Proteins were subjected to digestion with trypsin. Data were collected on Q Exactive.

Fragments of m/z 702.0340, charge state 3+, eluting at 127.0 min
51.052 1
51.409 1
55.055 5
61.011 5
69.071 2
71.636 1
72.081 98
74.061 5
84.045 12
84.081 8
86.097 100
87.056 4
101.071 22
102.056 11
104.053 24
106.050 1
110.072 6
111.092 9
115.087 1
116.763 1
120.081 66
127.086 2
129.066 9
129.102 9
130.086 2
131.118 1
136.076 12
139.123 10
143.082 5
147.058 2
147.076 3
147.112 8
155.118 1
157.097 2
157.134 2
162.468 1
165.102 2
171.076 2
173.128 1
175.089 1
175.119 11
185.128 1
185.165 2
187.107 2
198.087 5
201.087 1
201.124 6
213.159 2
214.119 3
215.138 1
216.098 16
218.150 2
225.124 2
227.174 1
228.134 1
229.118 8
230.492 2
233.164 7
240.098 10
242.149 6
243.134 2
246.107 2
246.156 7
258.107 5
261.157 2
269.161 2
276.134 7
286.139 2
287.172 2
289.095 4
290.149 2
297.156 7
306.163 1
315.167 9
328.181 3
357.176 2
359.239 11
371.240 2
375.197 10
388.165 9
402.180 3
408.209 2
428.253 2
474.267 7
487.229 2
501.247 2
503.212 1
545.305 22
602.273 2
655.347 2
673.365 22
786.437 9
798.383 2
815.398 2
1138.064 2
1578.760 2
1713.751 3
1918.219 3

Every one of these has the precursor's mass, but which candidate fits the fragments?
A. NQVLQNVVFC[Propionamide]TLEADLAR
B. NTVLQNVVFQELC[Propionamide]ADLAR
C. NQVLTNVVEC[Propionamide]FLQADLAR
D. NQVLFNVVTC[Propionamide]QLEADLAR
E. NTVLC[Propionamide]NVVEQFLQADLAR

E
Looking at matched b and y ions, we get 5 for A, 8 for B, 7 for C, 5 for D and 10 for E.

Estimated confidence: 99%
Fragment annotation:
ion	m/z
imm L/I	86.097
imm V	72.081
imm F	120.081
imm Q	101.071
y5	545.305
y6	673.365
b2	216.098
imm E-H2O	84.045
y3	359.239
y1	175.119
imm E	102.056
internal-EQ-H2O	240.098
b3	315.167
y7	786.437
internal-C[Propionamide]NV	388.165
internal-VE	229.118
b3-H2O	297.156
y2	246.156
internal-QF	276.134
y4	474.267
internal-LQ	242.149
internal-TV	201.124
imm T	74.061
b2-H2O	198.087
internal-EQ	258.107
a1	87.056
internal-C[Propionamide]N	289.095
internal-NV	214.119
y6-H2O^2	328.181
internal-LC[Propionamide]N	402.180
b7-NH3	798.383
internal-VEQ	357.176
internal-VL-CO	185.165
y6-H2O	655.347
internal-VLC[Propionamide]N	501.247
a3	287.172
internal-LA-CO	157.134
b4	428.253
internal-VL	213.159
internal-LA	185.128
internal-TV-CO	173.128